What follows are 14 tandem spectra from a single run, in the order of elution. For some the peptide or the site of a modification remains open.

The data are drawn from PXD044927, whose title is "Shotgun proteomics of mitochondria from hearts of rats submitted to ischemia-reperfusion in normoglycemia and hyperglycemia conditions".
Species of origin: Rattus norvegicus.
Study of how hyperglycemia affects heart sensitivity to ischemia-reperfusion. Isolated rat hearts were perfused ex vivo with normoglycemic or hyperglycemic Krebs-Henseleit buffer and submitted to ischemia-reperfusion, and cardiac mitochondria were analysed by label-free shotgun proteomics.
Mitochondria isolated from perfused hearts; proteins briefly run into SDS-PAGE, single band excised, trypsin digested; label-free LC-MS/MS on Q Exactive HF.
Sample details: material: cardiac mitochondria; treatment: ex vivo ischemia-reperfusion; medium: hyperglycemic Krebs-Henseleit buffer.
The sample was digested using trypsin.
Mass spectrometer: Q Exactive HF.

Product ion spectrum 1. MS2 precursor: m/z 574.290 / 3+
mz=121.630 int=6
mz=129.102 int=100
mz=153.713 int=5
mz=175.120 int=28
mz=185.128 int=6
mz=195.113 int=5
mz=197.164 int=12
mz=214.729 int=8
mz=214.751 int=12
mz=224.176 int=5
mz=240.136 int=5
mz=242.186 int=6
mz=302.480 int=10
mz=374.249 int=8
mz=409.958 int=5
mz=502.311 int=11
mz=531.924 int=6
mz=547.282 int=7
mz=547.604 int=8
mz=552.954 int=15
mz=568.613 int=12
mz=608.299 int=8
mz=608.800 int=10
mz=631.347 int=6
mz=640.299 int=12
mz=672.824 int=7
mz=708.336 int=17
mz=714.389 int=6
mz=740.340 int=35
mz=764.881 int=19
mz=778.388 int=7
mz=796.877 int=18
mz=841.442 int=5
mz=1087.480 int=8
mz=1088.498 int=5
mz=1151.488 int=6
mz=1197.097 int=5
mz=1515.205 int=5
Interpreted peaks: nothing assigned
Hits: no confident match
Precursor neutral mass: 1719.848 Da

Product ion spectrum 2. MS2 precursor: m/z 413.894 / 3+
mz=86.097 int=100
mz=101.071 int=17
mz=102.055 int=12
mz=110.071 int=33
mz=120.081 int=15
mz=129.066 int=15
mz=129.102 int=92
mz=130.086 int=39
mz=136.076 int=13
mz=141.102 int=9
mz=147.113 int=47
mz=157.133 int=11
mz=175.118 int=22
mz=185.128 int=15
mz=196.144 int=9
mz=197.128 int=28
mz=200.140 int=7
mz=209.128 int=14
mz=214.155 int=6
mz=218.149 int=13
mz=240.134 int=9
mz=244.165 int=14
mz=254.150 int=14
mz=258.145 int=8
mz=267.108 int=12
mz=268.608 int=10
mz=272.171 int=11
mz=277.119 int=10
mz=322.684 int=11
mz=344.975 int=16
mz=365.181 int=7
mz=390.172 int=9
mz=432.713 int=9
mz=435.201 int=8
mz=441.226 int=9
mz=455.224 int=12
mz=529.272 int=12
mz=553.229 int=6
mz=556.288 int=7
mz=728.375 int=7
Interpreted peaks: nothing assigned
Hits: not identified
Precursor neutral mass: 1238.660 Da

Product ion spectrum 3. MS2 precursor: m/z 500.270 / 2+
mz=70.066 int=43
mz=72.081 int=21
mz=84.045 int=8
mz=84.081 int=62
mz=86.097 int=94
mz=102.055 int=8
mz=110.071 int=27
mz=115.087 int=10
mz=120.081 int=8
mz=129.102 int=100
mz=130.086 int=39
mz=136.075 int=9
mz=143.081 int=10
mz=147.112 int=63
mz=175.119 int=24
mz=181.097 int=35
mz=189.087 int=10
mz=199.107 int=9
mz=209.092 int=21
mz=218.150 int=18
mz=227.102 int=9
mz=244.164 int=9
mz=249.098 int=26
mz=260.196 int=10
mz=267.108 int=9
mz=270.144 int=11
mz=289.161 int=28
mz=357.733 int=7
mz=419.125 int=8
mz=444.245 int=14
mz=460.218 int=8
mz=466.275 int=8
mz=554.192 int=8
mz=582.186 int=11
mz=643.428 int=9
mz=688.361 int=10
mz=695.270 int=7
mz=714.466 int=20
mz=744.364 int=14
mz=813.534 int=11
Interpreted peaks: 175.12 -> y1, 466.28 -> y3, 744.36 -> y5, 143.08 -> b2, 115.09 -> a2, 84.08 -> immonium K-NH3, 86.10 -> immonium L/I, 136.08 -> immonium Y
Hits:
- AAIYDKYR: 30%
Precursor neutral mass: 998.525 Da

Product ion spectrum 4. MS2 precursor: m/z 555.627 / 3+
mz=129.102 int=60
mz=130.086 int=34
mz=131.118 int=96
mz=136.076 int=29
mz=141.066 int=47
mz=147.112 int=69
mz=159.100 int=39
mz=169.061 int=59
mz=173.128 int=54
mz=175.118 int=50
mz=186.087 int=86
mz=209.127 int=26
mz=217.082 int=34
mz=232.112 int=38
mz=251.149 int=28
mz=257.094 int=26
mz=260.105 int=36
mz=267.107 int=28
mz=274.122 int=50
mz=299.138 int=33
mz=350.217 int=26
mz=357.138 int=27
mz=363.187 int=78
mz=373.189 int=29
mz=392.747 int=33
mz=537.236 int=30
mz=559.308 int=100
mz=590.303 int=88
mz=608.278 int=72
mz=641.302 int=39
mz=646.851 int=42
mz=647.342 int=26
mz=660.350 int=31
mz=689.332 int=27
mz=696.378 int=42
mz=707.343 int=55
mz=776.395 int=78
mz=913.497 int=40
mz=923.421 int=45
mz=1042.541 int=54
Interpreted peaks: nothing assigned
Hits: unknown
Precursor neutral mass: 1663.859 Da

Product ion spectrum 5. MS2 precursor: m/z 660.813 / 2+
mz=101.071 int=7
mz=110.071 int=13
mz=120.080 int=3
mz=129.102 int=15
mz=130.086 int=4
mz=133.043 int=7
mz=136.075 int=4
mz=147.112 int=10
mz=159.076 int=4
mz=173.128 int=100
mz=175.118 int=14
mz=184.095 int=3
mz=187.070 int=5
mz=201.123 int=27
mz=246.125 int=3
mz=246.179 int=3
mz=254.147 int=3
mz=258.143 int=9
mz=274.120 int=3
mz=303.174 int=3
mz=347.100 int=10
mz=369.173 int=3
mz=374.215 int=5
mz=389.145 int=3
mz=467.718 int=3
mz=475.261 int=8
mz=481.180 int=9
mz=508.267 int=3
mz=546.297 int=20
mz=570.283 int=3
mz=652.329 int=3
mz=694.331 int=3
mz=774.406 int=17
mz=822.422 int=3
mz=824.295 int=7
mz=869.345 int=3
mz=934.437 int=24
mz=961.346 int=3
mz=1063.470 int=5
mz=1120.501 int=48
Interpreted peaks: nothing assigned
Hits: no confident match
Precursor neutral mass: 1319.611 Da

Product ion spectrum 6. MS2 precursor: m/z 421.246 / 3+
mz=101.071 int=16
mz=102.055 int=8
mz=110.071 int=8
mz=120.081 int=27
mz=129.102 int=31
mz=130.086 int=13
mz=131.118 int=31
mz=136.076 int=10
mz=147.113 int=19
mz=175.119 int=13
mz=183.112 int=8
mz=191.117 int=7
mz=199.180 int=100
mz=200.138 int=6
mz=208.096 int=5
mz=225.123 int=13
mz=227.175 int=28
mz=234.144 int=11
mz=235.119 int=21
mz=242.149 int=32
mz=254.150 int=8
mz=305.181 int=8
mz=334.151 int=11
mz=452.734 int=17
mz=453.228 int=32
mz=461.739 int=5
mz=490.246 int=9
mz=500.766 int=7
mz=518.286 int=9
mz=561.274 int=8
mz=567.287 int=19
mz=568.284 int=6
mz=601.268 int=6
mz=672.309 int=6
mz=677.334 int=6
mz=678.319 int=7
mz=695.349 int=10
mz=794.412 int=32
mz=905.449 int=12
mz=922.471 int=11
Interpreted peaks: nothing assigned
Hits: no peptide assigned
Precursor neutral mass: 1260.716 Da

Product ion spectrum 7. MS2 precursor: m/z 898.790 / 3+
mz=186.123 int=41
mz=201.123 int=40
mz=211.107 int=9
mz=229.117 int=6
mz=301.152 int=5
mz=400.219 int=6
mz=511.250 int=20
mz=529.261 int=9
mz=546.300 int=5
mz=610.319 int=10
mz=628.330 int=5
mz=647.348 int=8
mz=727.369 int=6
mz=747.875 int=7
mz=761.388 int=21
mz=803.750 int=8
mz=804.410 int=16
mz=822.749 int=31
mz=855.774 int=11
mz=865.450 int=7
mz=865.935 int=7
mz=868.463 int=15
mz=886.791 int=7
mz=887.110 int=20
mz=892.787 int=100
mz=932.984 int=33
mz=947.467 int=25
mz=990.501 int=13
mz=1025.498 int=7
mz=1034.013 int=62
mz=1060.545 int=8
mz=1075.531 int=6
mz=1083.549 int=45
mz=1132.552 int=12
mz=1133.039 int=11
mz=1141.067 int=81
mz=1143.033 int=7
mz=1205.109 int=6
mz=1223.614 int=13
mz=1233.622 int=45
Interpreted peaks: nothing assigned
Hits: unassigned
Precursor neutral mass: 2693.348 Da

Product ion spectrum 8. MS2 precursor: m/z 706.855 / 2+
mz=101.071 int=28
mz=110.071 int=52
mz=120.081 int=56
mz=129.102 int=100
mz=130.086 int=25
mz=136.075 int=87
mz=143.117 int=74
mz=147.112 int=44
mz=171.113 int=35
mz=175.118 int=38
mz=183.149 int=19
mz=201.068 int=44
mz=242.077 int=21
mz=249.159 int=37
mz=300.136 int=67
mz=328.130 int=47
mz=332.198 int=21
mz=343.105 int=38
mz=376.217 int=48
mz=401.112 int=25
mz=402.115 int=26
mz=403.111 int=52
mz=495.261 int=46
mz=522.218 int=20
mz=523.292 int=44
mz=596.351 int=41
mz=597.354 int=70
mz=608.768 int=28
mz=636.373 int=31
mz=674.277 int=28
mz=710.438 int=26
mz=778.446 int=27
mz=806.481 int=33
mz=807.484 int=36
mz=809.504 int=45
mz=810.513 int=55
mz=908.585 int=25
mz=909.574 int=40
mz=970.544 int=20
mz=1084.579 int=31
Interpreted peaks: nothing assigned
Hits: unidentified
Precursor neutral mass: 1411.695 Da

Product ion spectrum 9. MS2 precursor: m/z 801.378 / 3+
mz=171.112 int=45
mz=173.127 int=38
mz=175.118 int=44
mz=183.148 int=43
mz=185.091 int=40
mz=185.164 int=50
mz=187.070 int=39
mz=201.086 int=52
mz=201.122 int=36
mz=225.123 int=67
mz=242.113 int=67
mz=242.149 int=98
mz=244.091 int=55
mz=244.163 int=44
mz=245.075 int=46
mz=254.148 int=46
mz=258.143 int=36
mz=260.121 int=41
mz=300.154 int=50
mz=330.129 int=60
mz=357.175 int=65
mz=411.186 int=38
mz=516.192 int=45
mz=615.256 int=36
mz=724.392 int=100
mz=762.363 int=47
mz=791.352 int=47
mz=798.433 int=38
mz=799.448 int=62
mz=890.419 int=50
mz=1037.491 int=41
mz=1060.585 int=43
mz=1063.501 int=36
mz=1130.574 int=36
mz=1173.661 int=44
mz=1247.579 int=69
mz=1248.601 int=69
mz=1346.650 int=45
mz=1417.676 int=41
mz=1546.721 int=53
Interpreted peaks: nothing assigned
Hits: no reliable match
Precursor neutral mass: 2401.112 Da

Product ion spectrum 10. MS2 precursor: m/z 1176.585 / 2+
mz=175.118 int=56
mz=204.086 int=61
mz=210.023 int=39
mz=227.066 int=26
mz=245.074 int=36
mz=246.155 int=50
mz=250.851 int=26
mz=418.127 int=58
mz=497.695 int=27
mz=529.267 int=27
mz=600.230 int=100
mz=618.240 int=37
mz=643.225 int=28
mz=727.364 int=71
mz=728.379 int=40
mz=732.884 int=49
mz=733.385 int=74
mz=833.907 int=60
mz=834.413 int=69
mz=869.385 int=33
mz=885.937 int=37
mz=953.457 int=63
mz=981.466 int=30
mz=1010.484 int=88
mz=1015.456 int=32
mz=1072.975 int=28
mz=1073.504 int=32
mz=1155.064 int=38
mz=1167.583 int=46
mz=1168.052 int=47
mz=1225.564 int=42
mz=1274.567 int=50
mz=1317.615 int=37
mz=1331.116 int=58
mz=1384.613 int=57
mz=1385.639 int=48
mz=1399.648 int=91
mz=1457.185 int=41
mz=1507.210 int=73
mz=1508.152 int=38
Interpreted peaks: nothing assigned
Hits: unassigned
Precursor neutral mass: 2351.155 Da

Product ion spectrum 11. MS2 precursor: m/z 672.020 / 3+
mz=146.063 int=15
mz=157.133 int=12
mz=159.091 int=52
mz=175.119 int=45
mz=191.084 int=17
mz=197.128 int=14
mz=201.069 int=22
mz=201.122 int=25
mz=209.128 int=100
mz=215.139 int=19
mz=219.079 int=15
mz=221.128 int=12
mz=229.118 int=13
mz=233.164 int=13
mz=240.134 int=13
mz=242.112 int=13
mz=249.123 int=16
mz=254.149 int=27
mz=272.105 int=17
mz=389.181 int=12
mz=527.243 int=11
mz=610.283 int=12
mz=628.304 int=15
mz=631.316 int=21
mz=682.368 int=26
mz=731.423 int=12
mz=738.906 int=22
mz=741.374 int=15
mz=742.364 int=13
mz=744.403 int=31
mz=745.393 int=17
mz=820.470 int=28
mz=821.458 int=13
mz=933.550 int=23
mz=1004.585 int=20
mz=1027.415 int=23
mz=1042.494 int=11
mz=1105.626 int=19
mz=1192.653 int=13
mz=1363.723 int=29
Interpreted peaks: nothing assigned
Hits: unidentified
Precursor neutral mass: 2013.038 Da

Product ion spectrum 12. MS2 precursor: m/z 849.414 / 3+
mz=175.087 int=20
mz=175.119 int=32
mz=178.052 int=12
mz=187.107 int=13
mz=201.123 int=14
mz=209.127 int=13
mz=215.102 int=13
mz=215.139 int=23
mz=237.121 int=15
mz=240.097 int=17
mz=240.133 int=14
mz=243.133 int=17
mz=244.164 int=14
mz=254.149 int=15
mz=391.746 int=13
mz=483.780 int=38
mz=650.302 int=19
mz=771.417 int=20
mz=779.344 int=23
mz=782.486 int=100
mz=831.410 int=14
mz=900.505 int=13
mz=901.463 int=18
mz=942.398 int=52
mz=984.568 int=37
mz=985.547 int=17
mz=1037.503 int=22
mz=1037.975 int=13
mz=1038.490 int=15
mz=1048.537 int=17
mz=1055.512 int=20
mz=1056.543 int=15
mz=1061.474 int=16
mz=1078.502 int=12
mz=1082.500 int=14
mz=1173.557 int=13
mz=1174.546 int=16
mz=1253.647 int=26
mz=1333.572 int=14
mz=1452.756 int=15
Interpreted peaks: nothing assigned
Hits: unknown
Precursor neutral mass: 2545.220 Da

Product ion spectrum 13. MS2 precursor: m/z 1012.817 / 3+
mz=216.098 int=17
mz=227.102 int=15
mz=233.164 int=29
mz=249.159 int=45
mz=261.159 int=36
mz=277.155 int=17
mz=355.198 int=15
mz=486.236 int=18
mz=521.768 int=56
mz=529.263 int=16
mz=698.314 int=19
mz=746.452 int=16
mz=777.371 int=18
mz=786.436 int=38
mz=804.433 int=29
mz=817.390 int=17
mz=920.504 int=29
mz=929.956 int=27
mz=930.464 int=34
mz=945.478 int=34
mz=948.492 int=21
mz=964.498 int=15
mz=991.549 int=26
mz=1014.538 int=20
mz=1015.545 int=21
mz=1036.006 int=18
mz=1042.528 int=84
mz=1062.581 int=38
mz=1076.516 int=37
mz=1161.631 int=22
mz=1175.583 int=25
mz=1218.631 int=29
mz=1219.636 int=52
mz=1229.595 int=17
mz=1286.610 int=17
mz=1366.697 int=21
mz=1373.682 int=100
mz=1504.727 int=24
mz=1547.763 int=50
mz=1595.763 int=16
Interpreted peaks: nothing assigned
Hits: no reliable match
Precursor neutral mass: 3035.429 Da

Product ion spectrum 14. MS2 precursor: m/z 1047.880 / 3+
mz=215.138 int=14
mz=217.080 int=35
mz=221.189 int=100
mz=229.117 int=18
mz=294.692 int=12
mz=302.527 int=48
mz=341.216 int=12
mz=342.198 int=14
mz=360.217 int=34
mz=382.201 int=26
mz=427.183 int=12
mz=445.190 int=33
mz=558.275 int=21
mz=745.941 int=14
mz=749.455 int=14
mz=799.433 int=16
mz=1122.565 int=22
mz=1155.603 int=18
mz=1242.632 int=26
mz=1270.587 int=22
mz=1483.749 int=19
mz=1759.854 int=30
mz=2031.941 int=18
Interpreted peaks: nothing assigned
Hits: unassigned
Precursor neutral mass: 3140.618 Da